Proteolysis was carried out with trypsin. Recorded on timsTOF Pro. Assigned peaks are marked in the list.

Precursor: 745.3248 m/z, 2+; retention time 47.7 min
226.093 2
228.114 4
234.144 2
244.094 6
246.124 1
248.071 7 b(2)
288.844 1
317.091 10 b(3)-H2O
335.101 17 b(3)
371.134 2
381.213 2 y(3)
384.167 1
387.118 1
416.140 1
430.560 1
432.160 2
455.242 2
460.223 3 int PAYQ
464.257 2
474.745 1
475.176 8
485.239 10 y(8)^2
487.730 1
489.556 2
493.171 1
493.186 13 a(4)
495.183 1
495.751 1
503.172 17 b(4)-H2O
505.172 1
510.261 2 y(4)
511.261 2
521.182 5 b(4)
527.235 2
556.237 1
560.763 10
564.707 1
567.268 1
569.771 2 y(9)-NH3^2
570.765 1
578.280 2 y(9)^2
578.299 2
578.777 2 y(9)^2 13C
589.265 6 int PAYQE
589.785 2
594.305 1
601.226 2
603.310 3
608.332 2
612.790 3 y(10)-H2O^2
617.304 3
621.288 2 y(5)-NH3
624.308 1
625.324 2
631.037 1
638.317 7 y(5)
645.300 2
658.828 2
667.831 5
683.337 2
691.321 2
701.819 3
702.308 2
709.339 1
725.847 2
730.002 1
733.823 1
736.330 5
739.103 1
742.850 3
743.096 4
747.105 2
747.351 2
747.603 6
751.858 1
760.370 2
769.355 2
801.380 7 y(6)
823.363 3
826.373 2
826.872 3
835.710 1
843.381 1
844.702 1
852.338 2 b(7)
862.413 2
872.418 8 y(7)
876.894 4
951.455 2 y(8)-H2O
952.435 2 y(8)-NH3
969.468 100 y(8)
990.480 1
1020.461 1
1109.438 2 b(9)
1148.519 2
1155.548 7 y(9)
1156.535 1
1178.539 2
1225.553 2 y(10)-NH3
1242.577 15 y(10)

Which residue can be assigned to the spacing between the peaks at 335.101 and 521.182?
Observed 186.081, residue mass 186.079, matched to tryptophan (W).

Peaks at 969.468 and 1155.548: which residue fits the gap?
For a gap of 186.080, the match is tryptophan (W), with residue mass 186.079.

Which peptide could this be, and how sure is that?
SC(cam)SWPAYQEYAK
Confidence: 0.99

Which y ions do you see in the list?
y3, y4, y5, y6, y7, y8, y9 and y10.

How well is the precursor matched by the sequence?
With a calculated m/z of 745.3245, the error comes to +0.5 ppm.

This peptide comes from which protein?
Alpha-galactosidase (JYZ213_LOCUS23007, A0A814R9B7, Adineta steineri), residues 195 to 206; the same sequence is also encoded elsewhere (other genes: 4).

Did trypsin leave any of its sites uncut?
No.